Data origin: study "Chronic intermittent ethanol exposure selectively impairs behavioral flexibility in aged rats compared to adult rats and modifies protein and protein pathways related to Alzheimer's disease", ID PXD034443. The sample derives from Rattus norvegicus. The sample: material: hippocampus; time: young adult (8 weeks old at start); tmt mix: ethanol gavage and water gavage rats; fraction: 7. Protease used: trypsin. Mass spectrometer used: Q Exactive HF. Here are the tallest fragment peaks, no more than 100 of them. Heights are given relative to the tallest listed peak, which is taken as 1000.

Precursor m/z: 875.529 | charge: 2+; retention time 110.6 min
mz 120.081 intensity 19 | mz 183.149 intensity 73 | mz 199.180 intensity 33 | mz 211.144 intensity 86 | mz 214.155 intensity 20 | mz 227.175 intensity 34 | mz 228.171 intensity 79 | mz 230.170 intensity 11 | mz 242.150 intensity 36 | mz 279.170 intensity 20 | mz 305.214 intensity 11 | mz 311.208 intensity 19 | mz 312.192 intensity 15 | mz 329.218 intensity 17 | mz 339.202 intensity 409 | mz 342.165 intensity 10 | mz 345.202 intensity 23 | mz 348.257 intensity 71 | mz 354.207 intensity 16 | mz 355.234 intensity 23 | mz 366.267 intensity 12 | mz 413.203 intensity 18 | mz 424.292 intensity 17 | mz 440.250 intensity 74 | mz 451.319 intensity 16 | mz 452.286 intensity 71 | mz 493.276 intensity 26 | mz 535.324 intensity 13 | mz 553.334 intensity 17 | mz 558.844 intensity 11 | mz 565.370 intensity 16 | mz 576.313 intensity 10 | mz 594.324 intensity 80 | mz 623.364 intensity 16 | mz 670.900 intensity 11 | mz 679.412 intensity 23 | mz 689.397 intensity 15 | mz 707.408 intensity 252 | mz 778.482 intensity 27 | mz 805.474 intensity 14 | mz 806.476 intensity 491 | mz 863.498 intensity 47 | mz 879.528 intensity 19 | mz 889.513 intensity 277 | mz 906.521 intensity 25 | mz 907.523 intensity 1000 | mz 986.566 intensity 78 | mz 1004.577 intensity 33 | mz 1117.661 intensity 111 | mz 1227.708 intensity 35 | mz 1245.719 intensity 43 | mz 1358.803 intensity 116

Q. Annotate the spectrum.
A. y_2 279.170 | b_2 493.276 | b_3 594.324 | b_4 707.408 | b_5 806.476 | b_6 907.523 | b_7 1004.577 | b_8 1117.661 | b_9 1245.719 | b_10 1358.803 | b_3-18 576.313 | b_4-18 689.397 | b_6-18 889.513 | b_7-18 986.566 | b_9-18 1227.708 | a_4 679.412 | a_5 778.482 | a_6 879.528 | internal PL-28 183.149 | internal LL-28 199.180 | internal PL 211.144 | internal LQ-28 214.155 | internal LL 227.175 | internal LQ 242.150 | internal TPL 312.192 | internal PLQ 339.202 | internal LQL 355.234 | internal TPLQ 440.250 | internal PLQL 452.286 | internal PLQLL 565.370 | Imm-F 120.081 | cleaved tag 305.214

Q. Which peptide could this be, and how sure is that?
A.
1) (+304.21)-GMTLVTPLQLLLF (almost certain, 99%)

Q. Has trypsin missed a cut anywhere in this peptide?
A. No missed cleavages.

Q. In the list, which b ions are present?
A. b2, b3, b4, b5, b6, b7, b8, b9 and b10.

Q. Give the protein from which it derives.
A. ATP-dependent RNA helicase A (Dhx9, A0A8I6ABZ7), residues 1061 to 1073.

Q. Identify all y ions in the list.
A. y2.